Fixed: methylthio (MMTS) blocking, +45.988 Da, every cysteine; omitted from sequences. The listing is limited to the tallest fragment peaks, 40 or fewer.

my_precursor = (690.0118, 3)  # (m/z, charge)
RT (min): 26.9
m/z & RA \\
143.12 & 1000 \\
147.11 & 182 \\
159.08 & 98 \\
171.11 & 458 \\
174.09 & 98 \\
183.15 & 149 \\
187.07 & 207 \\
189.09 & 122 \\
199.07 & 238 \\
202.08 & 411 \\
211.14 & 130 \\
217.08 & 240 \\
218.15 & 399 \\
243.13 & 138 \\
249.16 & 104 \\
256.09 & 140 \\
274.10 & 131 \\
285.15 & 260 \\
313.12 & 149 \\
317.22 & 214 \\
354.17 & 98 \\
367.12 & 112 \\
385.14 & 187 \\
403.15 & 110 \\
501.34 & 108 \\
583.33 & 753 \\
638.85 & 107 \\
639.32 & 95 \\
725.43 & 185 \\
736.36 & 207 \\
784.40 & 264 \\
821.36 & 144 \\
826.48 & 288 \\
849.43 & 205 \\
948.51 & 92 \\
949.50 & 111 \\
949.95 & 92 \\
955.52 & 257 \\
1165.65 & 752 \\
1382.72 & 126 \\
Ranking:
1) AVNSEGESEPLETSHAIVAK (confident, 99%)
Chemical formula: C87H142N24O34 | Calculated monoisotopic mass: 2067.0120 Da | Precursor mass error: +0.7 ppm | Explained intensity: 82% | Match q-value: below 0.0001 | Source protein: LOW QUALITY PROTEIN: twitchin-like (LOC103512392, A0A3Q0IZK0) | Protein positions: 3386-3405 | Protein's organism: Diaphorina citri | Observed mass: 2067.014 Da | Residues whose order the peaks leave open: A1-V2, S4-E5, G6-E9, P10-L11, S14-H15, A16-I17
Fragment ions: a(2) = 143.12; y(1) = 147.11; EG-CO internal = 159.08; b(2) = 171.11; NS-CO internal = 174.09; PL-CO internal = 183.15; EG internal = 187.07; TS internal = 189.09; SE-H2O internal = 199.07; NS internal = 202.08; PL internal = 211.14; SE internal = 217.08; y(2) = 218.15; LE internal = 243.13; SEG-H2O internal = 256.09; SEG internal = 274.10; b(3) = 285.15; y(3) = 317.22; b(4)-H2O = 354.17; SEGE internal = 403.15; y(5) = 501.34; y(11)++ = 583.33; y(12)-H2O++ = 638.85; y(7) = 725.43; y(15)++ = 784.40; y(8) = 826.48; y(9) = 955.52; y(11) = 1165.65

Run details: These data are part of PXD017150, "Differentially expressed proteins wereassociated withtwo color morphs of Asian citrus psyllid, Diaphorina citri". Sample species: Diaphorina citri. The study compares protein profiles of blue and non-blue (gray and yellow) color morphs of the Asian citrus psyllid, which differ in flight capacity and in how efficiently they transmit the Huanglongbing-associated bacterium. It also asks how infection with that bacterium changes the abundance of immunity-related proteins in each morph. Enzymatic digestion was performed using trypsin. Instrument used: Q Exactive.